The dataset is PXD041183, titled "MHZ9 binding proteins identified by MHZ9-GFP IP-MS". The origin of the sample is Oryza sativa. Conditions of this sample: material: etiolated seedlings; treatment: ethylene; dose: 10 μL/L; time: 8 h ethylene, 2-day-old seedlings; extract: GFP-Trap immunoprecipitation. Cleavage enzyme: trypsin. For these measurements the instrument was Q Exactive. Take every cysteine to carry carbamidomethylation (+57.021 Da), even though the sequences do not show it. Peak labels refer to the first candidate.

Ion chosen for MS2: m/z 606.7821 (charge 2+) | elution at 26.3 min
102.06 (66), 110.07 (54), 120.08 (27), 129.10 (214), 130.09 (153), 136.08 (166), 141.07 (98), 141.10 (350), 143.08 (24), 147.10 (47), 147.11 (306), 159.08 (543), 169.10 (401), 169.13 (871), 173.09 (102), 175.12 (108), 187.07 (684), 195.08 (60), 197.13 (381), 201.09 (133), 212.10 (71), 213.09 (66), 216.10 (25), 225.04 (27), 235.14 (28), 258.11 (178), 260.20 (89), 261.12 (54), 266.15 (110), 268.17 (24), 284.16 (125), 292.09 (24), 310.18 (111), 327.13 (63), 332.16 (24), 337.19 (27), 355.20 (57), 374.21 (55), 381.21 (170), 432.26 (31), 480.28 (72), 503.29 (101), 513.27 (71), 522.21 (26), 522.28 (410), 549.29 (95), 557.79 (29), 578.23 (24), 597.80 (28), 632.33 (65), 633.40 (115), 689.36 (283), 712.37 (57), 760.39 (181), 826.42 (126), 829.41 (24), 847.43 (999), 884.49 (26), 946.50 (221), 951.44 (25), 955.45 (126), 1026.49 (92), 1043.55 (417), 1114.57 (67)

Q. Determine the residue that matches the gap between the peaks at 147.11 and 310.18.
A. The observed gap, 163.07, agrees with the residue mass of tyrosine (Y), 163.06.

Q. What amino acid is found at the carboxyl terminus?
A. Lysine, written K.

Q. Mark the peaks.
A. 147.11: y1, 310.18: y2, 381.21: y3, 480.28: y4, 712.37: y6, 826.42: y7, 955.45: y8, 1026.49: y9, 187.07: b2, 258.11: b3, 129.10: y1-H2O, 130.09: y1-NH3, 159.08: a2, 332.16: int. TMV, 102.06: imm(E), 136.08: imm(Y)

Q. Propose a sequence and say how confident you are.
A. DAAENTMVAYK (99%)

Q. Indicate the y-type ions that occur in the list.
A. y1, y2, y3, y4, y6, y7, y8 and y9.

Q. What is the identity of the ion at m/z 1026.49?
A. Identity of m/z 1026.49: y9 - the last 9 residues (AENTMVAYK), charge 1+.